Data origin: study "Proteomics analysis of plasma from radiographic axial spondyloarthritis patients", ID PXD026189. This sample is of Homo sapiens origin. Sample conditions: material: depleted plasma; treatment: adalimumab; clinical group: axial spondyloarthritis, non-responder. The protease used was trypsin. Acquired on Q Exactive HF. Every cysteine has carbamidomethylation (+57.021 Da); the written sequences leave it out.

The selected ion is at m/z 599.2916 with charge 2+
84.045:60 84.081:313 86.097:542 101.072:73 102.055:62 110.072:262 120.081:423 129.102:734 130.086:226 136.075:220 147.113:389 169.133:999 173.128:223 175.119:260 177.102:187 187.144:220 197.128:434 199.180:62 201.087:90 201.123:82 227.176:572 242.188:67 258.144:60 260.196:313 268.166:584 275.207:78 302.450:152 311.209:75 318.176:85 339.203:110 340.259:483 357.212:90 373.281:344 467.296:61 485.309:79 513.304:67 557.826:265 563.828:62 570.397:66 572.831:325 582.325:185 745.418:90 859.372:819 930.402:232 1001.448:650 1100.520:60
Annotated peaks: 175.119: y1, 859.372: y6, 930.402: y7, 1001.448: y8, 1100.520: y9, 197.128: b2, 268.166: b3, 339.203: b4, 169.133: a2, 311.209: a4, 136.075: imm(Y)
Likeliest peptide: PVAAPYCYTR (confidence 99%)
Monoisotopic mass: 1196.5648 Da; Species: Homo sapiens; Termini: one end was not made by the enzyme; Order taken from the database: P5-T9